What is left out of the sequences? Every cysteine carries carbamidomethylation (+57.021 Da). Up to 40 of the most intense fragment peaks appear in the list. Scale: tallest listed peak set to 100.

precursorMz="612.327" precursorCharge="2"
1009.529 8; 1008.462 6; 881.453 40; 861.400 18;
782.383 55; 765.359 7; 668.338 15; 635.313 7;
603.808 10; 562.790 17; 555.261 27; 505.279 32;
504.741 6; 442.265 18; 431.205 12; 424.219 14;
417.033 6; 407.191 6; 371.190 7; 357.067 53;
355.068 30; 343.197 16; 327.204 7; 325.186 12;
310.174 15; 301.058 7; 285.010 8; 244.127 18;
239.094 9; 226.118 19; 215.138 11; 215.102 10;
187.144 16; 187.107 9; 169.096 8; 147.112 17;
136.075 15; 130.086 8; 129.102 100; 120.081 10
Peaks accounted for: 147.112: y1, 310.174: y2, 424.219: y3, 555.261: y4, 668.338: y5, 782.383: y6, 881.453: y7, 505.279: y8^2, 562.790: y9^2, 215.102: b2, 343.197: b3, 442.265: b4, 129.102: y1-H2O, 130.086: y1-NH3, 407.191: y3-NH3, 765.359: y6-NH3, 325.186: b3-H2O, 187.107: a2, 603.808: parent-NH3^2, 244.127: int(DK), 327.204: int(VNI), 136.075: immonium Y
Likeliest peptide: VDKVNIMNYK
Estimated confidence: 0.99
Mods: none; Chemical formula: C54H90N14O16S; Explained intensity: 66%; Bonds covered: 9 of 9; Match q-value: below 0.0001; From protein: Large ribosomal subunit protein uL23 (rplW, A0ABM5M3R8); Neutral mass: 1222.639 Da; Order not fixed by the main ion series: none

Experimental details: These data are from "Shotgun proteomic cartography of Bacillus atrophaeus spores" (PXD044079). Organism(s): Bacillus atrophaeus ATCC 9372. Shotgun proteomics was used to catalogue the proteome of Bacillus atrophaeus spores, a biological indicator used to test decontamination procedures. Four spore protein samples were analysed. The sample: strain: ATCC 9372; material: spores; extract: SDS-PAGE single band, trypsin digest. The enzyme used for digestion was trypsin. Measured on Q Exactive HF.